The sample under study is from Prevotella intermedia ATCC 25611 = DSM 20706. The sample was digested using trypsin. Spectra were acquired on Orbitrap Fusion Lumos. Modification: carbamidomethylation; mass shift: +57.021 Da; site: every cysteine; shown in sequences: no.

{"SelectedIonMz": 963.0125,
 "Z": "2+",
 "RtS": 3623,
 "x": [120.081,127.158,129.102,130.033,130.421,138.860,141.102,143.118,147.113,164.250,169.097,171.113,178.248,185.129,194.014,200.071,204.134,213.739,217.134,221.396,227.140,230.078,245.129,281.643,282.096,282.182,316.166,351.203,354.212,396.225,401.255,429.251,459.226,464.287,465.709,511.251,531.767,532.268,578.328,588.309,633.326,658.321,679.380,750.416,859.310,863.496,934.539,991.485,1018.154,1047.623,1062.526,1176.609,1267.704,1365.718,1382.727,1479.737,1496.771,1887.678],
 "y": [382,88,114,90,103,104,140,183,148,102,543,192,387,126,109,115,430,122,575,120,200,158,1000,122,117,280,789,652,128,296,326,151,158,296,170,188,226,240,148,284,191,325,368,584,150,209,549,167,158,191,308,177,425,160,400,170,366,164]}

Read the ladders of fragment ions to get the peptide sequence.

Taking the precursor at m/z 963.0125 with its charge of 2+, we get a neutral mass of 1924.010 Da.

y-ion series, C-terminus onward, starting at 19.018 (water plus a proton):
y1 147.113: +128.095 = K
y2 204.134: +57.021 = G
y3 351.203: +147.069 = F
y4 464.287: +113.084 = L/I
y5 578.328: +114.041 = N
y6 679.380: +101.052 = T
y7 750.416: +71.036 = A
y8 863.496: +113.080 = L/I
y9 934.539: +71.043 = A
y10 1047.623: +113.084 = L/I
y12 1267.704: +220.081 = a gap that fits G + Y (order open)
y13 1382.727: +115.023 = a mass that would fit D
y14 1496.771: +114.044 = N
End of the y ladder to MH+: 428.25 = a gap, not read here

In the b series, reading runs from the N-terminus and begins at a proton (1.007):
b2 245.129: +244.122 = a gap that fits F + P, or L/I + M (order open)
b3 316.166: +71.037 = A
b4 429.251: +113.085 = L/I
b6 658.321: +229.070 = a gap that fits D + N (order open)
b? 991.485: +333.164 = a gap that fits F + W (order open)
b? 1062.526: +71.041 = A

Sequence with mass gaps: <gap 244.122>ALN<gap 115.023><gap 220.081>LALATNLFGK. L is written for L/I.

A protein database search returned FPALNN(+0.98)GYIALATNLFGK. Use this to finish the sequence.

244.122: FP, 244.121 by calculation
115.023: N(+0.98), 115.027 by calculation
220.081: GY, 220.085 by calculation
Whole peptide: calculated 1924.009 Da, measured 1924.010.

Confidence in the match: high
Explained peaks:
y1 147.113
y2 204.134
y3 351.203
y4 464.287
y5 578.328
y6 679.380
y7 750.416
y8 863.496
y9 934.539
y10 1047.623
y12 1267.704
y13 1382.727
y14 1496.771
b2 245.129
b3 316.166
b4 429.251
b6 658.321
b9 991.485
b10 1062.526
y1-H2O 129.102
y13-NH3 1365.718
y14-NH3 1479.737
a2 217.134
a4 401.255
PA-CO internal 141.102
PA internal 169.097
AL internal 185.129
NN(+0.98) internal 230.078
PAL internal 282.182
PALN internal 396.225
PALNN(+0.98) internal 511.251
imm F 120.081